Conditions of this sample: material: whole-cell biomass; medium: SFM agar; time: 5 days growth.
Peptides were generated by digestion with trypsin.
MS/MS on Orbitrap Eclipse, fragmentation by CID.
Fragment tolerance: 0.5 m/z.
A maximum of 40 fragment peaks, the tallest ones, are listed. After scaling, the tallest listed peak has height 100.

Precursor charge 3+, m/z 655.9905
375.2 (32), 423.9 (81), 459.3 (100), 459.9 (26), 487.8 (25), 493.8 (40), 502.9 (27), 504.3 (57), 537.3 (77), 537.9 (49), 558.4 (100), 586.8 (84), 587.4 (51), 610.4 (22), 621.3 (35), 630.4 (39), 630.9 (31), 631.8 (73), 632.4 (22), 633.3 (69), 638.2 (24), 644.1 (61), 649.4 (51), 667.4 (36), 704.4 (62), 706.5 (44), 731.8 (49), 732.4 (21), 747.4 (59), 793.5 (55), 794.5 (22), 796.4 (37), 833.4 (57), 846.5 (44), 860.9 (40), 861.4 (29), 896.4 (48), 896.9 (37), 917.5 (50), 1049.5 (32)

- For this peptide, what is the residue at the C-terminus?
  Arginine [R].

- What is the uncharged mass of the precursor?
  1964.950 Da, i.e. (m/z − 1.00728) × 3.

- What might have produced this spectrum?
  [+304.2071]-AELEVASEEAEEEAR
Match confidence: almost certain

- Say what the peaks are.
  y3 375.2, y4 504.3, y5 633.3, y6 704.4, y7 833.4, y9 1049.5, y11++ 610.4, b4 747.4, b5 846.5, b6 917.5, b7++ 502.9, b9++ 631.8, b10++ 667.4, b13++ 860.9, b14++ 896.4

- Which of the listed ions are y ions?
  y3, y4, y5, y6, y7, y9 and y11.

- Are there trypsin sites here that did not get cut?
  None.

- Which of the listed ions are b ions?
  b4, b5, b6, b7, b9, b10, b13 and b14.